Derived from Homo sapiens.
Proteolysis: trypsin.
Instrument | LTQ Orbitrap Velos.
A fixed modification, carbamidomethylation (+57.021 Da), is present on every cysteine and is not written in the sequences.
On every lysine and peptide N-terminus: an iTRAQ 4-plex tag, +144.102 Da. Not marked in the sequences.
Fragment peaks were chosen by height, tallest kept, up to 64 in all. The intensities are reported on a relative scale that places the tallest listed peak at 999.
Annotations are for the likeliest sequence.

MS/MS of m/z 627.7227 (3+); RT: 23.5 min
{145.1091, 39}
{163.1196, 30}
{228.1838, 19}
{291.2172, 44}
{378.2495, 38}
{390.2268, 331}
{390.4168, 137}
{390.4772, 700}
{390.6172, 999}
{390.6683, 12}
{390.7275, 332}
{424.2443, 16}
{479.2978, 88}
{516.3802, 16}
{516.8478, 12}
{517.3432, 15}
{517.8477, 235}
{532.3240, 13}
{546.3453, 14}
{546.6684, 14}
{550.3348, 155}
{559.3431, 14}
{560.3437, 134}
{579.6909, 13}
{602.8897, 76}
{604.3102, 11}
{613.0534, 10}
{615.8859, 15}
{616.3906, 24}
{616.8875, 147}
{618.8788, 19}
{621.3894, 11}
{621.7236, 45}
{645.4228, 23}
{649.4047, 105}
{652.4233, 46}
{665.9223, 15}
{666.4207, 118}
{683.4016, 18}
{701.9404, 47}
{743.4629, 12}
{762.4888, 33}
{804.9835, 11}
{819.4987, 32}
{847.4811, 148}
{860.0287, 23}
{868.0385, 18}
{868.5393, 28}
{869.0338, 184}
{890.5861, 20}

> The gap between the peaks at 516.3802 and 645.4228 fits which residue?
Taking the difference yields 129.0426, in agreement with glutamate (E), residue mass 129.0426.

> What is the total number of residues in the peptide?
12 residues.

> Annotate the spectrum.
291.2172 -> y1, 378.2495 -> y2, 479.2978 -> y3, 550.3348 -> y4, 649.4047 -> y5, 762.4888 -> y6, 517.8477 -> y7^2+, 618.8788 -> y9^2+, 683.4016 -> y10^2+, 819.4987 -> y11^2+, 546.6684 -> y11^3+, 516.3802 -> b2, 645.4228 -> b3, 847.4811 -> b5, 424.2443 -> b5^2+, 560.3437 -> b6^2+, 616.8875 -> b7^2+, 666.4207 -> b8^2+, 701.9404 -> b9^2+, 532.3240 -> y4-H2O, 743.4629 -> b10-H2O^2+, 621.7236 -> prec-H2O^3+, 604.3102 -> KESD internal, 145.1091 -> cleaved tag

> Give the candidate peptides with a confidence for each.
VKESDKLVATSK
How sure: 0.99